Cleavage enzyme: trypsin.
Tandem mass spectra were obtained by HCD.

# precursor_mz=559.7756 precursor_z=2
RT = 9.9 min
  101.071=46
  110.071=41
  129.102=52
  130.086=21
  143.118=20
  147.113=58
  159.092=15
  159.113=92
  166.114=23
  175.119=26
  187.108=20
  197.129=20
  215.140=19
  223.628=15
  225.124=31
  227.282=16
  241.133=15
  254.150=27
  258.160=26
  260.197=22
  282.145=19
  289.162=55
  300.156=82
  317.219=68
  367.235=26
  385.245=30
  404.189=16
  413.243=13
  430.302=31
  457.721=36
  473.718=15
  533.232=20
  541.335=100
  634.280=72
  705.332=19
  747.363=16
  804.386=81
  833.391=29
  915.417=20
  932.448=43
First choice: SVQGITEDNR, probability 99%
Modifications: none
Chemical formula: C44H75N15O19
Explained intensity: 39%
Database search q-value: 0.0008
Precursor neutral mass: 1117.537 Da
Termini: one end was not made by the enzyme
Labelled peaks: 101.071 imm. Q, 159.113 a_2, 175.119 y_1, 187.108 b_2, 289.162 y_2, 404.189 y_3, 457.721 y_8-H2O++, 533.232 y_4, 634.280 y_5, 747.363 y_6, 804.386 y_7, 915.417 y_8-NH3, 932.448 y_8